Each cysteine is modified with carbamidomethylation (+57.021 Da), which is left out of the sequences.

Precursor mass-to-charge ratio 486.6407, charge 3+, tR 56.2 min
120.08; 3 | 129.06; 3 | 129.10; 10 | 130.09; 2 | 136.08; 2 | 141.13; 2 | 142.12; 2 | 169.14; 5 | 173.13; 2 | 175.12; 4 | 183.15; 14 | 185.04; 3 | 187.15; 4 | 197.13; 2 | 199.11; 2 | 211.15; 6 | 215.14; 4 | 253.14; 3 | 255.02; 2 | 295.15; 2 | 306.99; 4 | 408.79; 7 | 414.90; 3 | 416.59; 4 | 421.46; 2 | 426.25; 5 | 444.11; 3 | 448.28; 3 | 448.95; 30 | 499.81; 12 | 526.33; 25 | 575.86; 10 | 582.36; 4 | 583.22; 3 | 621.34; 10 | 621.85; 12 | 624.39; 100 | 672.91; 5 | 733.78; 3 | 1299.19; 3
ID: LPPVGVLSLRPPGR, 0.99
Modifications: none | Intensity explained: 64% | Protein match: Tuberoinfundibular peptide of 39 residues (PTH2, Q96A98) | Residues: 36-49 | Neutral mass: 1456.900 Da
Peak identities:
120.08; 3 [none] | 129.06; 3 [none] | 129.10; 10 [none] | 130.09; 2 [none] | 136.08; 2 [none] | 141.13; 2 [none] | 142.12; 2 [none] | 169.14; 5 [int. PV-CO] | 173.13; 2 [none] | 175.12; 4 [y1] | 183.15; 14 [a2] | 185.04; 3 [none] | 187.15; 4 [none] | 197.13; 2 [int. PV] | 199.11; 2 [none] | 211.15; 6 [b2] | 215.14; 4 [none] | 253.14; 3 [none] | 255.02; 2 [none] | 295.15; 2 [none] | 306.99; 4 [none] | 408.79; 7 [none] | 414.90; 3 [none] | 416.59; 4 [none] | 421.46; 2 [none] | 426.25; 5 [y4] | 444.11; 3 [none] | 448.28; 3 [y8++] | 448.95; 30 [y13+++] | 499.81; 12 [none] | 526.33; 25 [y10++] | 575.86; 10 [y11++] | 582.36; 4 [none] | 583.22; 3 [none] | 621.34; 10 [none] | 621.85; 12 [none] | 624.39; 100 [y12++] | 672.91; 5 [y13++] | 733.78; 3 [none] | 1299.19; 3 [none]

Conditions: Origin (species): Homo sapiens. Frag. method: HCD.